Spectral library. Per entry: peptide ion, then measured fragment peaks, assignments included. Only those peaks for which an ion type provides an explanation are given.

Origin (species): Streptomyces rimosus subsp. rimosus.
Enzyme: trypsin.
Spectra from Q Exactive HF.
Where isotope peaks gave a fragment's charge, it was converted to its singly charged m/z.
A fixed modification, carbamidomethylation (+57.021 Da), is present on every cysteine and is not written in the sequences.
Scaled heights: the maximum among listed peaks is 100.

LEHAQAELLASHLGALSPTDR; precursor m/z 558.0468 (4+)
175.120:65.6 y1,215.140:20.1 a2,243.134:19.2 b2,244.628:24.0 y4++,296.135:13.8 internal-ASH,380.195:16.9 b3
391.196:20.3 y3,451.231:12.4 b4,488.248:80.3 y4,575.283:40.0 y5,579.291:20.6 b5,650.336:42.1 b6
688.370:14.6 y6,759.405:13.3 y7,771.410:14.2 b15++,779.371:41.6 b7,816.427:100.0 y8,874.444:19.9 b8-H2O
892.452:22.6 b8,929.510:35.1 y9,1019.524:20.3 b20-NH3++,1066.575:14.2 y10,1337.727:19.3 y13,1470.772:36.3 b14
Estimated probability: 99%